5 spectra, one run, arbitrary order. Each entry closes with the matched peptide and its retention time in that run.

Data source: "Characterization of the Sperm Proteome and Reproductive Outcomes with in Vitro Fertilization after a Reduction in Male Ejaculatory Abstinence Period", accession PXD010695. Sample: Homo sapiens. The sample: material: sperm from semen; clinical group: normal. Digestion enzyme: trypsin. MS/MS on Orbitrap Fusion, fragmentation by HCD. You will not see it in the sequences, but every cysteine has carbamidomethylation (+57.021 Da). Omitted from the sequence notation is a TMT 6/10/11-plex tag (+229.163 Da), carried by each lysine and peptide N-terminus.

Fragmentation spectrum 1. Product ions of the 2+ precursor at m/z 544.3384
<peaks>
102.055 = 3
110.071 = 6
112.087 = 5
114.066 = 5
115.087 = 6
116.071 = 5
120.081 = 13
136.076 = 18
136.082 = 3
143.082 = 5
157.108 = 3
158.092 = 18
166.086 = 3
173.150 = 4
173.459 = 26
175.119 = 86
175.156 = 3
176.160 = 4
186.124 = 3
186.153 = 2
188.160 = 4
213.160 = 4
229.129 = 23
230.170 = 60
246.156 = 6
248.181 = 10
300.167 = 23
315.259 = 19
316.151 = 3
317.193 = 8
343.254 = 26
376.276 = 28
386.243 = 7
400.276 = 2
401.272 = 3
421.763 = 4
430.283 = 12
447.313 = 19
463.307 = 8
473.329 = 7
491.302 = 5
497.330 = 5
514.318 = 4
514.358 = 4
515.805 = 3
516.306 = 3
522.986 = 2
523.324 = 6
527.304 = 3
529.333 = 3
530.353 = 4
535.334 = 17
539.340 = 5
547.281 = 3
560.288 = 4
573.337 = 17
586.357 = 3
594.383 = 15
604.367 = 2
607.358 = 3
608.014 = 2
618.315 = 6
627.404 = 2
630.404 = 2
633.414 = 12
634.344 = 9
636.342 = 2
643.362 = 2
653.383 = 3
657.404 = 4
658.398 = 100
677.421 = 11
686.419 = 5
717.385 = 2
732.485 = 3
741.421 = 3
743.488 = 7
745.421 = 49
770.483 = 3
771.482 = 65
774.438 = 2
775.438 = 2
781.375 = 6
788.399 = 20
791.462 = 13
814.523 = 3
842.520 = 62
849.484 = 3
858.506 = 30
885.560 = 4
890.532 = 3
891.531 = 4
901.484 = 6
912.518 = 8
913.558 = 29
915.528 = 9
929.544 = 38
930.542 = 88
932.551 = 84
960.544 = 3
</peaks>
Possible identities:
* LSDLIAAR | very strong, 99%
Explained peaks: [(112.087, "imm(R-NH3)"), (115.087, "internal-AA-CO"), (143.082, "internal-AA"), (157.108, "y1-H2O"), (158.092, "y1-NH3"), (175.119, "y1"), (229.129, "y2-NH3"), (230.170, "tag ion"), (246.156, "y2"), (300.167, "y3-NH3"), (315.259, "a1"), (316.151, "internal-SDL"), (317.193, "y3"), (343.254, "b1"), (430.283, "b2"), (527.304, "b3-H2O"), (535.334, "p-H2O²⁺"), (630.404, "a4"), (658.398, "b4"), (743.488, "a5"), (745.421, "y7"), (771.482, "b5"), (814.523, "a6"), (842.520, "b6"), (885.560, "a7"), (913.558, "b7")]
Recorded at 26.3 min

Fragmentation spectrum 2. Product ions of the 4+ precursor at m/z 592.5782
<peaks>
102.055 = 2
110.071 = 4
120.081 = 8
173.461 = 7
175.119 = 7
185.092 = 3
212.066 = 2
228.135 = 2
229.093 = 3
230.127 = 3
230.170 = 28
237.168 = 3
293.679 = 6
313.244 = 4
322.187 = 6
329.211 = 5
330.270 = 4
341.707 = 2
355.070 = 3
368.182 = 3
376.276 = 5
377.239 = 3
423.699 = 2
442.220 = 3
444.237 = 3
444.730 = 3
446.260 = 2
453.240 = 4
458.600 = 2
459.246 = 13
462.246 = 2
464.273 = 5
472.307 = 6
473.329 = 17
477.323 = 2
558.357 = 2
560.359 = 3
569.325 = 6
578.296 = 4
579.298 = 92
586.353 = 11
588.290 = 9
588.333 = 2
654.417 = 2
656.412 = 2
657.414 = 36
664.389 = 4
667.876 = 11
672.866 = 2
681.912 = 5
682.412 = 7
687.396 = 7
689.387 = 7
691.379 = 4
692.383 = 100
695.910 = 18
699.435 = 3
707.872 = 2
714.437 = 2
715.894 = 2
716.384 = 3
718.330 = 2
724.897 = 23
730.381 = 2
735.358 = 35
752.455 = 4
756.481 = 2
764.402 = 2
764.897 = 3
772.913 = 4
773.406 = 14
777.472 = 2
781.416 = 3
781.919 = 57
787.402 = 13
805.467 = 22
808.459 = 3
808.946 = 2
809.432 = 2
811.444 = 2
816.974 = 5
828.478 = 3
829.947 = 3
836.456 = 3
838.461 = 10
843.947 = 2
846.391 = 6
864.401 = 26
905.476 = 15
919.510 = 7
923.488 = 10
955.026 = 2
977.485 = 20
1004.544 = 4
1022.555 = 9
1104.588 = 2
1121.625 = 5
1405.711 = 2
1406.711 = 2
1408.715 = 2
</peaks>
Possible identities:
* FSDLLNNKLEFEHFR | very strong, 99%
Explained peaks: [(102.055, "imm(E)"), (110.071, "imm(H)"), (120.081, "imm(F)"), (175.119, "y1"), (228.135, "internal-LN"), (229.093, "internal-NN"), (230.127, "y3²⁺"), (230.170, "tag ion"), (322.187, "y2"), (368.182, "y5²⁺"), (377.239, "b1"), (423.699, "y6-H2O²⁺"), (442.220, "y3-NH3"), (446.260, "b2-H2O"), (459.246, "y3"), (464.273, "b2"), (472.307, "internal-NK"), (579.298, "b3"), (586.353, "internal-NNK"), (588.290, "y4"), (664.389, "a4"), (667.876, "y8²⁺"), (687.396, "b8-NH3²⁺"), (692.383, "b4"), (695.910, "b8²⁺"), (699.435, "internal-LNNK"), (714.437, "internal-NKLE"), (715.894, "y9-H2O²⁺"), (716.384, "y9-NH3²⁺"), (718.330, "y5-NH3"), (724.897, "y9²⁺"), (735.358, "y5"), (752.455, "b9²⁺"), (772.913, "y10-H2O²⁺"), (773.406, "y10-NH3²⁺"), (777.472, "a5"), (781.919, "y10²⁺"), (805.467, "b5"), (808.459, "b10-NH3²⁺"), (816.974, "b10²⁺"), (829.947, "y11-NH3²⁺"), (838.461, "y11²⁺"), (846.391, "y6-H2O"), (864.401, "y6"), (919.510, "b6"), (955.026, "b12²⁺"), (977.485, "y7")]
Probable second peptide in the scan: IMNTFSVVPSPK/3 at m/z 593.35, with y1 376.276, y2 473.329, y3 560.359, y4 657.414, b4 689.387, y5 756.481, b5 836.456, b6 923.488, b7 1022.555, b8 1121.625
Recorded at 30.8 min

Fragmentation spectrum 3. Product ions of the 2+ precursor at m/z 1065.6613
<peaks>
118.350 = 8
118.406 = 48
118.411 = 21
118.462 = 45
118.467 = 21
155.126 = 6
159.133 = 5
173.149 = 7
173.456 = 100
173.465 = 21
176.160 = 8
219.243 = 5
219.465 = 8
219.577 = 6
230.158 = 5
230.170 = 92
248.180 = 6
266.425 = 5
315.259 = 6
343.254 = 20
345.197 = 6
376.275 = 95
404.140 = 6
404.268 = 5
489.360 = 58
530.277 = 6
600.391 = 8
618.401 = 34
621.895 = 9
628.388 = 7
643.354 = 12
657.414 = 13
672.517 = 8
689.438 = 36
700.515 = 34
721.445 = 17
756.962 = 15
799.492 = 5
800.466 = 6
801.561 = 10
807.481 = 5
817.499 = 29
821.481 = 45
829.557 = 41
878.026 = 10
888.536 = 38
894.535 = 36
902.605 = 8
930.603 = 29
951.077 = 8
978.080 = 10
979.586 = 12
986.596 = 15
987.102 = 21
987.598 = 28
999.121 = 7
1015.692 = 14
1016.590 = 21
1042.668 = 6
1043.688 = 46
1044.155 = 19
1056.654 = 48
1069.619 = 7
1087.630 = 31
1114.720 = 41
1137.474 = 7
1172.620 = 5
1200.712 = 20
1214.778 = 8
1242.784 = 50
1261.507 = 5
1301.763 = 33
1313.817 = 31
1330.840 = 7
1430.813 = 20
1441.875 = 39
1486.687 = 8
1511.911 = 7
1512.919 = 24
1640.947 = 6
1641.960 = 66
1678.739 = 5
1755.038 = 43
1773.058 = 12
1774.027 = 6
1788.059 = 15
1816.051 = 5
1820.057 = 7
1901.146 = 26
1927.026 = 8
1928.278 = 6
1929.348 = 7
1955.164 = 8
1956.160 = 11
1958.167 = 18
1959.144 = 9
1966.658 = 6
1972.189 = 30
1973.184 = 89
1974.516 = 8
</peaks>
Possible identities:
* LKETLAQAQAELK | very strong, 99%
Explained peaks: [(230.170, "tag ion"), (315.259, "a1"), (343.254, "b1"), (376.275, "y1"), (489.360, "y2"), (600.391, "y3-H2O"), (618.401, "y3"), (621.895, "b7²⁺"), (657.414, "b8²⁺"), (672.517, "a2"), (689.438, "y4"), (700.515, "b2"), (721.445, "b9²⁺"), (756.962, "b10²⁺"), (799.492, "y5-H2O"), (800.466, "y5-NH3"), (801.561, "a3"), (817.499, "y5"), (821.481, "b11²⁺"), (829.557, "b3"), (878.026, "b12²⁺"), (888.536, "y6"), (894.535, "y12²⁺"), (902.605, "a4"), (930.603, "b4"), (1015.692, "a5"), (1016.590, "y7"), (1043.688, "b5"), (1056.654, "p-H2O²⁺"), (1069.619, "y8-H2O"), (1087.630, "y8"), (1114.720, "b6"), (1200.712, "y9"), (1242.784, "b7"), (1301.763, "y10"), (1313.817, "b8"), (1430.813, "y11"), (1441.875, "b9"), (1512.919, "b10"), (1641.960, "b11"), (1755.038, "b12"), (1788.059, "y12")]
Recorded at 28.6 min

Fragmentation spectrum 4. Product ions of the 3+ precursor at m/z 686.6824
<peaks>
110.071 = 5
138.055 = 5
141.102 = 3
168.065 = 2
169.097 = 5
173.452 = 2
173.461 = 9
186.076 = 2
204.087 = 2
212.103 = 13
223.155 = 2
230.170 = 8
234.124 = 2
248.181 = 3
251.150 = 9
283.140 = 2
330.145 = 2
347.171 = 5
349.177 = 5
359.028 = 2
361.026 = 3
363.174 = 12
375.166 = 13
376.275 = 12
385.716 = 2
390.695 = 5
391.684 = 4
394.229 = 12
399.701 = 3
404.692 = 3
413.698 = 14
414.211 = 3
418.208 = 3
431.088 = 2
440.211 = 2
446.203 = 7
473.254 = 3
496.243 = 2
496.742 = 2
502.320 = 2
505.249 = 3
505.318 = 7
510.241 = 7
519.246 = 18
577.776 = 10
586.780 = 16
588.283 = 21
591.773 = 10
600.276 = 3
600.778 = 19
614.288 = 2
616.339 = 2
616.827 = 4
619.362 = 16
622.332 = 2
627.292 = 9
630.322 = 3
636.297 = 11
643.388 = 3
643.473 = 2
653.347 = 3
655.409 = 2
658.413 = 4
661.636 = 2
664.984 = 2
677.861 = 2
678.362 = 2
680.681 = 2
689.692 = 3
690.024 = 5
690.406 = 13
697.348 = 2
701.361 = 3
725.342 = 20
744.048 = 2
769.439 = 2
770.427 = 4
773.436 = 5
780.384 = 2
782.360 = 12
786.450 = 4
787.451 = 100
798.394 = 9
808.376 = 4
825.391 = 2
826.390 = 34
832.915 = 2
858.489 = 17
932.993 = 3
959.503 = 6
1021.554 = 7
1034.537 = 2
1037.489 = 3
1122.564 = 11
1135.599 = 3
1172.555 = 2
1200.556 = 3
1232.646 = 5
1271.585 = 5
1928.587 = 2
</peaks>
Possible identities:
* NEDHTPNYAPANEK | very strong, 99%
Explained peaks: [(110.071, "imm(H)"), (141.102, "internal-AP-CO"), (169.097, "internal-AP"), (212.103, "internal-PN"), (230.170, "tag ion"), (283.140, "internal-PAN"), (363.174, "b4²⁺"), (375.166, "internal-PNY"), (376.275, "y1"), (385.716, "y5-NH3²⁺"), (394.229, "y5²⁺"), (404.692, "b5-H2O²⁺"), (413.698, "b5²⁺"), (446.203, "internal-PNYA"), (473.254, "b2"), (505.318, "y2"), (510.241, "b7-H2O²⁺"), (519.246, "b7²⁺"), (588.283, "b3"), (591.773, "b8-H2O²⁺"), (600.778, "b8²⁺"), (616.827, "y9²⁺"), (619.362, "y3"), (627.292, "b9-H2O²⁺"), (636.297, "b9²⁺"), (680.681, "p-H2O³⁺"), (697.348, "a4"), (725.342, "b4"), (769.439, "y5-H2O"), (770.427, "y5-NH3"), (787.451, "y5"), (798.394, "a5"), (808.376, "b5-H2O"), (826.390, "b5"), (858.489, "y6"), (1021.554, "y7"), (1037.489, "b7"), (1135.599, "y8"), (1172.555, "a8"), (1200.556, "b8"), (1232.646, "y9"), (1271.585, "b9")]
Recorded at 13.8 min

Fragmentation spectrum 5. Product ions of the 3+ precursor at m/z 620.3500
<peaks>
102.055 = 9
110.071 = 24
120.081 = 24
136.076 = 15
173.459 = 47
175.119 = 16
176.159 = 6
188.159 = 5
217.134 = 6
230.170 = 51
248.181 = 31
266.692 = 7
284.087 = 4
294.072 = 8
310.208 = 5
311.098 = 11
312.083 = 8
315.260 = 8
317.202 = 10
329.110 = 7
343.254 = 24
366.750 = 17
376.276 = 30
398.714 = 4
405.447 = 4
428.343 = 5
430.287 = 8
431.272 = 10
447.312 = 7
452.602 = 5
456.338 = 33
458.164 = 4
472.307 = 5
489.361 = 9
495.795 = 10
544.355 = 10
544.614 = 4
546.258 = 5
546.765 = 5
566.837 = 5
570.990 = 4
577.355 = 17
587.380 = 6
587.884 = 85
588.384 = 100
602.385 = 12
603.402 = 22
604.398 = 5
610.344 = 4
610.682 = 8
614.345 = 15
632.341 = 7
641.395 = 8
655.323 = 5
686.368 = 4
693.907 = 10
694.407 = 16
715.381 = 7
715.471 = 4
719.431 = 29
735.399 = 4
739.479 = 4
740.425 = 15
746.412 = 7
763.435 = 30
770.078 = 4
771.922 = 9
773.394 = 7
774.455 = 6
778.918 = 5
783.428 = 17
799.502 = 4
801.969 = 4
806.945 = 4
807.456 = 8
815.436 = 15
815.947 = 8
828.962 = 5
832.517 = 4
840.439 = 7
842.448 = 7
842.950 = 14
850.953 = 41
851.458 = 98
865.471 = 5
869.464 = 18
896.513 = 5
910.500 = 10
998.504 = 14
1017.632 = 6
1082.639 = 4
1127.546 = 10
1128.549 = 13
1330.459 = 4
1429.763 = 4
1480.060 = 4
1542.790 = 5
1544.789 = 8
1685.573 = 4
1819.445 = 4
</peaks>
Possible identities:
* SIFYEEELSKR | very strong, 99%
Explained peaks: [(102.055, "imm(E)"), (120.081, "imm(F)"), (136.076, "imm(Y)"), (175.119, "y1"), (230.170, "tag ion"), (266.692, "y2²⁺"), (310.208, "y3²⁺"), (317.202, "b1"), (366.750, "y4²⁺"), (430.287, "b2"), (431.272, "y5²⁺"), (495.795, "y6²⁺"), (577.355, "b3"), (602.385, "y3-NH3"), (614.345, "p-H2O³⁺"), (715.381, "y9²⁺"), (715.471, "y4-NH3"), (740.425, "b4"), (771.922, "y10²⁺"), (851.458, "b5-H2O"), (869.464, "b5"), (998.504, "b6"), (1127.546, "b7"), (1128.549, "b7 isotope"), (1429.763, "y9")]
Recorded at 24.2 min